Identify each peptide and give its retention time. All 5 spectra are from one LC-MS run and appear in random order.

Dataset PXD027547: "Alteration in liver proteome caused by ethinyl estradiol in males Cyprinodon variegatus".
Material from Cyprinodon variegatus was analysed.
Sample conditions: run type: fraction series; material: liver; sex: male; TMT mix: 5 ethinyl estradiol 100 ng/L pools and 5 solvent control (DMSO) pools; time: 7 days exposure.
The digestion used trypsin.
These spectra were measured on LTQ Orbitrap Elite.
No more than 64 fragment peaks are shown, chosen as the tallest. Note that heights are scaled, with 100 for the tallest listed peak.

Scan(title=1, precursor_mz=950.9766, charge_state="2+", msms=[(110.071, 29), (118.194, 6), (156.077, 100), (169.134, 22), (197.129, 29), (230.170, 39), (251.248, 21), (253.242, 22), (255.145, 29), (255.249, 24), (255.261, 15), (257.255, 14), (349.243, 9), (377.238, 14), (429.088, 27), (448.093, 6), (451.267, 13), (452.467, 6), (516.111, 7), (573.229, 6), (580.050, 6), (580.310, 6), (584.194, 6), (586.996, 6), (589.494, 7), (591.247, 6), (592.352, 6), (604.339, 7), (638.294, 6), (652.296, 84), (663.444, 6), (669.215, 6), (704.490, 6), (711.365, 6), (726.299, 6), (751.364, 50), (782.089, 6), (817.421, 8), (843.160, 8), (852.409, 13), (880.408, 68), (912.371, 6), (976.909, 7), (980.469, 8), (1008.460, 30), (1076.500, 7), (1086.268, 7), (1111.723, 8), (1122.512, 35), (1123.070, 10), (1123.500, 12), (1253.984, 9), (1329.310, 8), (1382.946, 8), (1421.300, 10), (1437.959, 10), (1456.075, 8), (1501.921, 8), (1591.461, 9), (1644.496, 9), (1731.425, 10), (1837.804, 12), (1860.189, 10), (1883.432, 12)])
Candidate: (tmt)-FC(cam)DVEQNLGGTPVVH, probability 99%
Labelled peaks: H immonium 110.071, y1 156.077, int PV-CO 169.134, int PV 197.129, tag ion 230.170, y2 255.145, a1 349.243, b1 377.238, y4 451.267, b3 652.296, b4 751.364, a5 852.409, b5 880.408, a6 980.469, b6 1008.460, b7 1122.512
RT (min): 122.5

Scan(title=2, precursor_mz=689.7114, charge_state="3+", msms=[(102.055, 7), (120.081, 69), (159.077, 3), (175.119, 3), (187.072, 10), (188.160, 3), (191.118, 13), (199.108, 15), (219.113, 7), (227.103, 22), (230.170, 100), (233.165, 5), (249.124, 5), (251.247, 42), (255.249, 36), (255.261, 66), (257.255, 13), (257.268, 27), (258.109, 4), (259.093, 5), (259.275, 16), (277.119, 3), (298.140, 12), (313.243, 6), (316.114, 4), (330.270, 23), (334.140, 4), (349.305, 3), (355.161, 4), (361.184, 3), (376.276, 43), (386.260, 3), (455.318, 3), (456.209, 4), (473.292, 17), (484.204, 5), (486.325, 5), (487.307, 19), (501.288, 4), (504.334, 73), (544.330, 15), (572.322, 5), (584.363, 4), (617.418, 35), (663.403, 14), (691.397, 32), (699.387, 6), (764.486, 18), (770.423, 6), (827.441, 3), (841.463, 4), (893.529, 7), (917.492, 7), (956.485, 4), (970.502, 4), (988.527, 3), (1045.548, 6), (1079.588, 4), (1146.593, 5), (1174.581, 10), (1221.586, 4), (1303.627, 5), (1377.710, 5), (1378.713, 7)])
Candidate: FADK(tmt)PEAGEEFIQK(tmt), probability 99%
Labelled peaks: E immonium 102.055, F immonium 120.081, a2 191.118, b2 219.113, tag ion 230.170, int EAG 258.109, int PEA 298.140, int GEE 316.114, b3 334.140, int PEAG 355.161, y1 376.276, int PEAGE 484.204, y2-H2O 486.325, y2-NH3 487.307, y2 504.334, int ADK(tmt) 544.330, int K(tmt)PE 584.363, y3 617.418, a4 663.403, b4 691.397, int DK(tmt)PE 699.387, y4 764.486, y5 893.529, b6 917.492, b7 988.527, b8 1045.548, y7 1079.588, b10 1303.627
RT (min): 98.7

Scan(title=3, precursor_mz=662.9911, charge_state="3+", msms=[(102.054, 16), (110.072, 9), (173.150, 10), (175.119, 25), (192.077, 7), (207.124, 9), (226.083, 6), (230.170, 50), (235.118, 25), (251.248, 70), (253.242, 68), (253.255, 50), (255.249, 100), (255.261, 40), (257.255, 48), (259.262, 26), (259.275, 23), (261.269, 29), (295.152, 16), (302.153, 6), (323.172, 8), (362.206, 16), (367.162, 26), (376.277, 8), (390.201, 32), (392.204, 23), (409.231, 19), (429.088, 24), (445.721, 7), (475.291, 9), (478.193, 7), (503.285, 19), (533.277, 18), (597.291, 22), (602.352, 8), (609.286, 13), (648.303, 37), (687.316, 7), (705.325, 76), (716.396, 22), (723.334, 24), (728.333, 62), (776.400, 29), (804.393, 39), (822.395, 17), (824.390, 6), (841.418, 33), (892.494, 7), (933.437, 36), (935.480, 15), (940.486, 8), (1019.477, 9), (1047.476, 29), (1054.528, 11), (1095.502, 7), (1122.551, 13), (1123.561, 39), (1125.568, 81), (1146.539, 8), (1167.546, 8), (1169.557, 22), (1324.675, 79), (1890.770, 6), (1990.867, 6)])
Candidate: (tmt)-SSEN(deam)GVENVIMGMPHR, probability 99%
Labelled peaks: E immonium 102.054, H immonium 110.072, y1 175.119, tag ion 230.170, y2-NH3 295.152, int IMG 302.153, y3-NH3 392.204, y3 409.231, b3 533.277, y5 597.291, b4 648.303, b5-H2O 687.316, b5 705.325, y6 728.333, a6 776.400, b6 804.393, y7-NH3 824.390, y7 841.418, b7 933.437, y8 940.486, b8 1047.476, y9 1054.528, b9 1146.539
RT (min): 109.5

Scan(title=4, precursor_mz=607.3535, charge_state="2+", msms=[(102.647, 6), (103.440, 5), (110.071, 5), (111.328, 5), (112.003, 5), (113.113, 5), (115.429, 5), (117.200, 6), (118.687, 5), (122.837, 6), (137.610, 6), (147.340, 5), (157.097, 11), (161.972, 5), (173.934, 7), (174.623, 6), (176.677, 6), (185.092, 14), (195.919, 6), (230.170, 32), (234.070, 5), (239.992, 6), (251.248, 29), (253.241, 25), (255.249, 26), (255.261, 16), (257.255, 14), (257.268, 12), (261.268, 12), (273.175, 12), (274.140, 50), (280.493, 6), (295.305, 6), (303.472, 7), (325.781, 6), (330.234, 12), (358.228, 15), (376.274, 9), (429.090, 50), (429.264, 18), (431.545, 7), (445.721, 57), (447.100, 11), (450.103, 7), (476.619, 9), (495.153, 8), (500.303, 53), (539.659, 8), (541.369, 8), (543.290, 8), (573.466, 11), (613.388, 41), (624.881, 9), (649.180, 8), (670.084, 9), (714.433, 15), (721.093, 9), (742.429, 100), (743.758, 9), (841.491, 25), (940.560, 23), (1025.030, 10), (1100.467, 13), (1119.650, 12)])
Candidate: (tmt)-QAAIEVVPSA, probability 99%
Labelled peaks: tag ion 230.170, y3 274.140, a1 330.234, b1 358.228, b2 429.264, b3 500.303, b4 613.388, a5 714.433, b5 742.429, b6 841.491, b7 940.560
RT (min): 114.8

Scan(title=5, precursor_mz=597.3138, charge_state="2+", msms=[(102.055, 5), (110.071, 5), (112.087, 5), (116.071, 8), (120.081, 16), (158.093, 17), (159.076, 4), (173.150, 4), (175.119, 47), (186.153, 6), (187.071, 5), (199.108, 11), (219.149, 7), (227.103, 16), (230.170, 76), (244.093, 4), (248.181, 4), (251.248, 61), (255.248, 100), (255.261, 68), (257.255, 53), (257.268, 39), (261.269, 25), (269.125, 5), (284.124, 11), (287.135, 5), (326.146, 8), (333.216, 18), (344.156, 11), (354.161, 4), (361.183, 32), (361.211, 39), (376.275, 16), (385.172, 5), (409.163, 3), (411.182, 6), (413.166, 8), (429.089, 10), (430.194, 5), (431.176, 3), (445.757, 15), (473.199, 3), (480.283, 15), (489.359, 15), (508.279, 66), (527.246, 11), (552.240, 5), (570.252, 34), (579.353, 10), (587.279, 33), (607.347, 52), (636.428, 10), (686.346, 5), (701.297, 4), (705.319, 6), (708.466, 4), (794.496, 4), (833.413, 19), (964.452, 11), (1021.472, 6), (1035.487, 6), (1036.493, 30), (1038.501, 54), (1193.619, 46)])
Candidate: (tmt)-MFVPEGER, probability 98%
Labelled peaks: E immonium 102.055, R-NH3 immonium 112.087, F immonium 120.081, y1-NH3 158.093, y1 175.119, tag ion 230.170, int PEG 284.124, y2-NH3 287.135, a1 333.216, y3-NH3 344.156, y3 361.183, b1 361.211, int PEGE 413.166, y4-NH3 473.199, a2 480.283, b2 508.279, y5-NH3 570.252, a3 579.353, y5 587.279, b3 607.347, y6 686.346, y7 833.413, parent 1193.619
RT (min): 90.8